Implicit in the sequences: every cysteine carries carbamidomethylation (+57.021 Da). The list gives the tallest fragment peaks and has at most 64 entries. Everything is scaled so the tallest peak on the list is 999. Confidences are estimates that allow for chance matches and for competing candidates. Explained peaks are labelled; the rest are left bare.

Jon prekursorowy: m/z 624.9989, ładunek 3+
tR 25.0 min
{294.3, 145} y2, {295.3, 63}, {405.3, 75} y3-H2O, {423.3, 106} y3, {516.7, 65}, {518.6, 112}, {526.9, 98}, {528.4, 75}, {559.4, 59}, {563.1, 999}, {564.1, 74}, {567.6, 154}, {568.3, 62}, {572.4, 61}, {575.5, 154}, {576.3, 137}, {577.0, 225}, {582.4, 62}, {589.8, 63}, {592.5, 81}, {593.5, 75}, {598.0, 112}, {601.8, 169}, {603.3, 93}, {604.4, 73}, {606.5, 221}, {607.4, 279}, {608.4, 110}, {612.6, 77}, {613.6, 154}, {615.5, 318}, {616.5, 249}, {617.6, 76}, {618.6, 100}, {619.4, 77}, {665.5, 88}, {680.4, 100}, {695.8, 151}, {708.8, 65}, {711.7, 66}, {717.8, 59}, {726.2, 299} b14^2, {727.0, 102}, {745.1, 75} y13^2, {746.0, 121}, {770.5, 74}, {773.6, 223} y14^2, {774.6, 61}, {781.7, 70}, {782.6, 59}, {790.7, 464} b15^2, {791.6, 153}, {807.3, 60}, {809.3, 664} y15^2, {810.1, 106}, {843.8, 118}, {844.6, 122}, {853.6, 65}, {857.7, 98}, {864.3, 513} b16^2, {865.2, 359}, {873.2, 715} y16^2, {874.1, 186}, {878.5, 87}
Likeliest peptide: KQAGPASVPLRTEDEFK (almost certain)
Modified residues: none | Chemical formula: C82H133N23O27 | Theoretical neutral mass: 1871.9741 Da | Precursor error: +0.4 ppm | Protein match: Protein disulfide-isomerase A3 (Pdia3, P11598) | Species: Rattus norvegicus

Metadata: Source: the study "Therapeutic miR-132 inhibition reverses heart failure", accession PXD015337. The sample was taken from Rattus norvegicus. Recorded for this sample: material: neonatal rat cardiomyocytes, membrane protein fraction. Cleaved with trypsin. The spectra were recorded on Orbitrap Fusion Lumos. The fragment scans are low resolution (about ±0.5 m/z).